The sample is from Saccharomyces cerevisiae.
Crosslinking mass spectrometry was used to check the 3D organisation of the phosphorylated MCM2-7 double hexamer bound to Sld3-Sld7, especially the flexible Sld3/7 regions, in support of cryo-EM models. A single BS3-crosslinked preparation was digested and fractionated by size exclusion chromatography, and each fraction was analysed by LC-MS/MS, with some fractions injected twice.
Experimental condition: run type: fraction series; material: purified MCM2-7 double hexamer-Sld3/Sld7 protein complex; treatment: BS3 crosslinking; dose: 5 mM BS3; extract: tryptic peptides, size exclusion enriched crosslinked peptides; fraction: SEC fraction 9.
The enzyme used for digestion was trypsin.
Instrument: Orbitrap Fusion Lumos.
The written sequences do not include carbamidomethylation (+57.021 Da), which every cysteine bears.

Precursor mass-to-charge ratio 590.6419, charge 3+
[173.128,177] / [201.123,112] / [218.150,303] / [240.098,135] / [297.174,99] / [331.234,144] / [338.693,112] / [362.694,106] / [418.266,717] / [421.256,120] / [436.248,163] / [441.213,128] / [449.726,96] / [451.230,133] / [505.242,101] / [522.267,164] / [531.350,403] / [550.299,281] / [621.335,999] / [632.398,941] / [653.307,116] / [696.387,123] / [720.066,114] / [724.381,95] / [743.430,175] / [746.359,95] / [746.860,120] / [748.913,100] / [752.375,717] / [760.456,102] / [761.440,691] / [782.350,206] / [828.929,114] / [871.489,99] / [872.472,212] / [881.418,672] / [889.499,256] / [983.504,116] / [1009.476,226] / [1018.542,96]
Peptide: VAIHEAMEQQ[Deamidated]TISIAK
Confidence: near certain
Lower-ranked matches: none close
Calculated monoisotopic mass: 1768.9029 Da | Precursor error: +0.5 ppm | Matched intensity: 79% | Bond coverage: 11 of 15 | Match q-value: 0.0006 | Measured neutral mass: 1768.904 Da
Peak assignments:
[173.128,177] n/a / [201.123,112] y2-NH3 / [218.150,303] y2 / [240.098,135] n/a / [297.174,99] n/a / [331.234,144] y3 / [338.693,112] n/a / [362.694,106] n/a / [418.266,717] y4 / [421.256,120] b4 / [436.248,163] y8-H2O(2+) / [441.213,128] b8(2+) / [449.726,96] n/a / [451.230,133] AIHE internal / [505.242,101] b9(2+) / [522.267,164] n/a / [531.350,403] y5 / [550.299,281] b5 / [621.335,999] b6 / [632.398,941] y6 / [653.307,116] n/a / [696.387,123] n/a / [720.066,114] n/a / [724.381,95] a7 / [743.430,175] y7-H2O / [746.359,95] n/a / [746.860,120] n/a / [748.913,100] n/a / [752.375,717] b7 / [760.456,102] n/a / [761.440,691] y7 / [782.350,206] n/a / [828.929,114] n/a / [871.489,99] y8-H2O / [872.472,212] y8-NH3 / [881.418,672] b8 / [889.499,256] y8 / [983.504,116] n/a / [1009.476,226] b9 / [1018.542,96] y9